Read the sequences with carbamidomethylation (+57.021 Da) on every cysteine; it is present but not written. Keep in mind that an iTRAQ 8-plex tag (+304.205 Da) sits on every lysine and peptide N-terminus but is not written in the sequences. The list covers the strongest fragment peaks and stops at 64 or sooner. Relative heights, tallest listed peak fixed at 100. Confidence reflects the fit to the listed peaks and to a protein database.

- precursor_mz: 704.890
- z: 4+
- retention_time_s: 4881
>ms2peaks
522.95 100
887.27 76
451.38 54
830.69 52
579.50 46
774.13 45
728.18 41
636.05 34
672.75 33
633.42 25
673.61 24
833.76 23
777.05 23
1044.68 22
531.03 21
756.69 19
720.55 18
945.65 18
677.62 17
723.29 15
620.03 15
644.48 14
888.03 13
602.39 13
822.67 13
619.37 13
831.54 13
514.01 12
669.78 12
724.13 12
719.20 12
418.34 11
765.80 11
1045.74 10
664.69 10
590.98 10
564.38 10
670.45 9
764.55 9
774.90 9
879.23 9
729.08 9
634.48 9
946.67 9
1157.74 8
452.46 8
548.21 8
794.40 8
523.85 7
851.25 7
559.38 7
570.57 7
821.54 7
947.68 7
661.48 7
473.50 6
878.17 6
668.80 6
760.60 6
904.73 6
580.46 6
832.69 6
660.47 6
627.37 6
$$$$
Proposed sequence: ILATGANVILTTGGIDDM[Dioxidation]CLK
Probability correct: 0.90
PTMs: dioxidation on M18
Formula: C107[13C]14H210N30[15N]2O39S2
Theoretical neutral mass: 2815.5285 Da
Matched intensity: 62%
Cleavages seen: 13 of 20
Order not fixed by the main ion series: L2-A3, T4-G5, A6-N7, G14-I15, D16-C19
Peak assignments:
b8^2 522.95
y4 or y13^2 887.27
y1 451.38
y12^2 830.69
b9^2 579.50
y11^2 774.13
b12-H2O^2 728.18
b10^2 636.05
y9^2 672.75
b8 1044.68
b13-H2O^2 756.69
b7 945.65
b11-H2O^2 677.62
y10^2 723.29
y8^2 644.48
b3 602.39
b1 418.34
b13^2 765.80
b8 M+1 1045.74
y2 564.38
b7 M+1 946.67
b9 1157.74
y1 M+1 452.46
y6^2 559.38
y12-H2O^2 821.54
b5 760.60

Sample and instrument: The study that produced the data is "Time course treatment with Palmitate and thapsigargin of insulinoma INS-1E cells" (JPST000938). Source species: Rattus rattus. Experimental condition: material: INS-1E insulinoma cells; strain: INS-1E. Cleaved with trypsin. How were the spectra acquired? On LTQ Orbitrap Velos, using CID. Fragments were measured at unit resolution, so match them within 0.5 m/z.